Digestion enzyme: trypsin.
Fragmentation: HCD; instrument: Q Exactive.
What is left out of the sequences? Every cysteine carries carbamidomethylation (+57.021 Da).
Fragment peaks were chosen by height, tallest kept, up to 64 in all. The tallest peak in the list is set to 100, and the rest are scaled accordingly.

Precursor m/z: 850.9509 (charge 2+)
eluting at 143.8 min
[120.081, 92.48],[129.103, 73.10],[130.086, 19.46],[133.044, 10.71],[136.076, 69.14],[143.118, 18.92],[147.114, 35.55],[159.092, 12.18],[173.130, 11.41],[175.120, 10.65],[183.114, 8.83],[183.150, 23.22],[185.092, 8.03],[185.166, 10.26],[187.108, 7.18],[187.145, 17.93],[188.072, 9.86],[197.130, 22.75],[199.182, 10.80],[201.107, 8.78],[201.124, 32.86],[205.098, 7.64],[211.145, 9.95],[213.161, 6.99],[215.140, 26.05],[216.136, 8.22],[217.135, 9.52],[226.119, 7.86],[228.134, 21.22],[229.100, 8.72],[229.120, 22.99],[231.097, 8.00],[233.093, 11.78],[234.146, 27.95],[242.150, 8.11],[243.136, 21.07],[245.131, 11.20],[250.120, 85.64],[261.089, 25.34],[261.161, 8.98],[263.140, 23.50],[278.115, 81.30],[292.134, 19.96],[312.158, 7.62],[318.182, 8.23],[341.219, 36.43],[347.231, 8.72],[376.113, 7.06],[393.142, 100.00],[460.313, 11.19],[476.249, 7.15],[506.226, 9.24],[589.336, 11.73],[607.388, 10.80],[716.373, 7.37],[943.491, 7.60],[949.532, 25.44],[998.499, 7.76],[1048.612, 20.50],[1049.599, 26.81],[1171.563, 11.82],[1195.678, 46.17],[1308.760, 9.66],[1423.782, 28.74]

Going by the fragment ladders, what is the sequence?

Precursor m/z 850.9509, charge 2+, neutral mass 1699.887 Da.

y series, C-terminal end first, starting from the mass of water plus a proton (19.018):
y1 147.114: +128.096 = K
y2 234.146: +87.032 = S
y3 347.231: +113.085 = L/I
y4 460.313: +113.082 = L/I
y5 607.388: +147.075 = F
y? 949.532: +342.144 = a gap that this step does not resolve
y? 1048.612: +99.080 = V
y? 1195.678: +147.066 = F
y? 1308.760: +113.082 = L/I
y? 1423.782: +115.022 = D
From the last y ion up to MH+: 277.11 = possibly N + Y

Beginning at a proton (1.007), read the b ions from the N-terminus:
b2 278.115: +277.108 = possibly N + Y
b3 393.142: +115.027 = D
b4 506.226: +113.084 = L/I

Sequence with mass gaps: (277.108 Da)DLFV(342.144 Da)FLLSK. Read L as L or I.

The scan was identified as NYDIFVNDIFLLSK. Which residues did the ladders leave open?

277.108 = NY (calculated 277.106)
342.144 = NDI (calculated 342.154)
Peptide mass: 1699.882 Da (calculated).

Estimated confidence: 0.99
Ions assigned: imm. F 120.081 | y1-H2O 129.103 | y1-NH3 130.086 | imm. Y 136.076 | y1 147.114 | internal LS-CO 173.130 | internal LS-H2O 183.114 | internal LS 201.124 | y2-H2O 216.136 | internal DI 229.120 | y2 234.146 | a2 250.120 | b2-NH3 261.089 | internal IF 261.161 | b2 278.115 | y3 347.231 | b3-NH3 376.113 | b3 393.142 | y4 460.313 | b4 506.226 | y10-H2O^2 589.336 | y5 607.388 | y8 949.532 | y9 1048.612 | y10 1195.678 | y11 1308.760 | y12 1423.782